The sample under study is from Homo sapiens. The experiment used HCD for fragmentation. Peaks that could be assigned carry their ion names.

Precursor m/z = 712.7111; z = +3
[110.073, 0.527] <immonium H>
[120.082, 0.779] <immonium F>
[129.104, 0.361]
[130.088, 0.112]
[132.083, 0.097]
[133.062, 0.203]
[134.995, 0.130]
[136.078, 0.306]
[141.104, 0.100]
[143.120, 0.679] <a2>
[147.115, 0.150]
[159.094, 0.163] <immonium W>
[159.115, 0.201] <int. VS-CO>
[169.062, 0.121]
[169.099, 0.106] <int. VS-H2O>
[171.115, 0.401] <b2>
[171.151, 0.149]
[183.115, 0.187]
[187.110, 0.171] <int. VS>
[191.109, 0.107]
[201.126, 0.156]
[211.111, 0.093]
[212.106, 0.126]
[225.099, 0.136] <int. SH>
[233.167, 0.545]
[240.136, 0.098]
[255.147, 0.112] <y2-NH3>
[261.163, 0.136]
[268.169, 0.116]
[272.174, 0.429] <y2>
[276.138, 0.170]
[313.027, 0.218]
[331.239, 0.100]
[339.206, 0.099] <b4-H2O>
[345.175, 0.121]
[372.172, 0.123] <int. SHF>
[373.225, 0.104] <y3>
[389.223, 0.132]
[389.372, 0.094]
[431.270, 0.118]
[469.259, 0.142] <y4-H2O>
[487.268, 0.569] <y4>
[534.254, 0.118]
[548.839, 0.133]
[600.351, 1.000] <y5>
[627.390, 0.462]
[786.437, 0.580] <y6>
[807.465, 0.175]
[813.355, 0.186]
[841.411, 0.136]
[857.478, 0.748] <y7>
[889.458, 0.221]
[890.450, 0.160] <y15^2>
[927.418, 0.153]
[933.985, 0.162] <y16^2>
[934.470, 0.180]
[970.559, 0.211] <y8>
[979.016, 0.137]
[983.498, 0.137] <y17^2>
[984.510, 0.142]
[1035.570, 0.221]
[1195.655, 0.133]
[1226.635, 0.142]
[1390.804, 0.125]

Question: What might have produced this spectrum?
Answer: VAVSVDSHFSHLAWINTPR
Confidence: 99%
Not ruled out: none in contention

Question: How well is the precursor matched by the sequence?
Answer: The calculated m/z comes out at 712.7044, for an error of +9.5 ppm.

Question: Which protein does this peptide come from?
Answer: Thioredoxin-dependent peroxide reductase, mitochondrial (PRDX3, P30048), residues 130 to 148.